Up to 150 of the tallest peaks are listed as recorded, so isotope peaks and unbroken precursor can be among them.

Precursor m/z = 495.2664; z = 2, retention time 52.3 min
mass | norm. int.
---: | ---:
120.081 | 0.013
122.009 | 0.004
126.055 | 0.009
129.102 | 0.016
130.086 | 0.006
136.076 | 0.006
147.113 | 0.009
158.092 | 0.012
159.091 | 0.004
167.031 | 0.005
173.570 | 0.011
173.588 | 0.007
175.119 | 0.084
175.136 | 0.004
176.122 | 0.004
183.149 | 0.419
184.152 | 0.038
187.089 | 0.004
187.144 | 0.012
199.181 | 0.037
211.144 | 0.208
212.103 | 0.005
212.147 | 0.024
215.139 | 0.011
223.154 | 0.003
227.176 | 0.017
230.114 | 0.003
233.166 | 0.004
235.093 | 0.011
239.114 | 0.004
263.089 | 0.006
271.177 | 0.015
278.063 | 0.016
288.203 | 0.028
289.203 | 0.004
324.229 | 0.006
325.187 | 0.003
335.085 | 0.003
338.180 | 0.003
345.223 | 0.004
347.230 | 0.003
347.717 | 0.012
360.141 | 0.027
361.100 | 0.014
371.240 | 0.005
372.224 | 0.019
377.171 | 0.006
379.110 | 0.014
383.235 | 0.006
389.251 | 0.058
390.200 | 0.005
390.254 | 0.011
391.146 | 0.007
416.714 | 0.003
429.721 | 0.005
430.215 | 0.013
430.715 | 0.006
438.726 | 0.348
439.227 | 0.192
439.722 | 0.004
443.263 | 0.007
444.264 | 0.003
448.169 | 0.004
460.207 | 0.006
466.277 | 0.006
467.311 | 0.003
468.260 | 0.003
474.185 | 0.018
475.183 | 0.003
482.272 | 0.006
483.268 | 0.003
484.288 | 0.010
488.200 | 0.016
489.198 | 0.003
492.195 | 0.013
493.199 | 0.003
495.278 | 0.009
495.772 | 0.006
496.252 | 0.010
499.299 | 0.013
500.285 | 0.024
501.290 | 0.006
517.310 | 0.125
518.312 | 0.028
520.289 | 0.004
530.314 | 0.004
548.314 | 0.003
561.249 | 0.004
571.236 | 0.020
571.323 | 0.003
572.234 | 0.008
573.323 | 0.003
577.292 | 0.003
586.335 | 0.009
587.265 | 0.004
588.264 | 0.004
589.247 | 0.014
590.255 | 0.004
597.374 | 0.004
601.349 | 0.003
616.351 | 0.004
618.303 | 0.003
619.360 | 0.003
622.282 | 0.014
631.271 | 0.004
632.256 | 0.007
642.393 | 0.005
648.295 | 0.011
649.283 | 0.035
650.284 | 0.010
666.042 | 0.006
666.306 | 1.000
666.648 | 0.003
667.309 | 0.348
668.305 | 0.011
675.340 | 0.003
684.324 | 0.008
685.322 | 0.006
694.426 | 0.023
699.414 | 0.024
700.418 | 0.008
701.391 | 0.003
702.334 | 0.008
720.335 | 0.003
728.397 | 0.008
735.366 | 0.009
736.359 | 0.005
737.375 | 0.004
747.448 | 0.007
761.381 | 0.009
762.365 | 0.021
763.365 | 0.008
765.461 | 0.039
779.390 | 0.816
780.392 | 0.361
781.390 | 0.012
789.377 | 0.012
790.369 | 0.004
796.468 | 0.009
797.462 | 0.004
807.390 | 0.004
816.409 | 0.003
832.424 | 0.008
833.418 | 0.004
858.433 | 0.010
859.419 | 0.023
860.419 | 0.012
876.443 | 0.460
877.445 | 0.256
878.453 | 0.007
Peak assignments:
175.119 → y1
288.203 → y2
389.251 → y3
517.310 → y4
666.306 → y5
779.390 → y6
390.200 → y6++
876.443 → y7
438.726 → y7++
211.144 → b2
324.229 → b3
702.334 → b6
158.092 → y1-NH3
271.177 → y2-NH3
371.240 → y3-H2O
372.224 → y3-NH3
499.299 → y4-H2O
500.285 → y4-NH3
648.295 → y5-H2O
649.283 → y5-NH3
761.381 → y6-H2O
762.365 → y6-NH3
858.433 → y7-H2O
859.419 → y7-NH3
429.721 → y7-H2O++
430.215 → y7-NH3++
684.324 → b6-H2O
183.149 → a2
187.144 → int. TI-CO
212.103 → int. QT-H2O
215.139 → int. TI
230.114 → int. QT
235.093 → int. LC[+45.9877]-CO
263.089 → int. LC[+45.9877]
278.063 → int. C[+45.9877]Q
360.141 → int. PLC[+45.9877]
361.100 → int. C[+45.9877]QT-H2O
379.110 → int. C[+45.9877]QT
391.146 → int. LC[+45.9877]Q
488.200 → int. PLC[+45.9877]Q
492.195 → int. LC[+45.9877]QT
589.247 → int. PLC[+45.9877]QT
176.122 → y1 M+1
184.152 → a2 M+1
212.147 → b2 M+1
390.254 → y3 M+1
430.715 → y7-NH3++ M+1
439.227 → y7++ M+1
493.199 → int. LC[+45.9877]QT M+1
501.290 → y4-NH3 M+1
518.312 → y4 M+1
590.255 → int. PLC[+45.9877]QT M+1
650.284 → y5-NH3 M+1
667.309 → y5 M+1
685.322 → b6-H2O M+1
763.365 → y6-NH3 M+1
780.392 → y6 M+1
781.390 → y6 M+2
860.419 → y7-NH3 M+1
877.445 → y7 M+1
878.453 → y7 M+2
Possible sequences:
1. IPLC[+45.9877]QTIR [almost certain]
Monoisotopic mass: 988.5198 Da | Bonds covered: 7 of 7 | Precursor neutral mass: 988.518 Da | Stretches of unproven order: none

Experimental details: The biological material was derived from Mus musculus. Experimental condition: material: lacrimal gland; strain: BALB/c; health: healthy control; time: 38 weeks of age; extract: urea lysate, S-Trap tryptic digest. The digestion used trypsin. Instrument: Orbitrap Fusion ETD, HCD.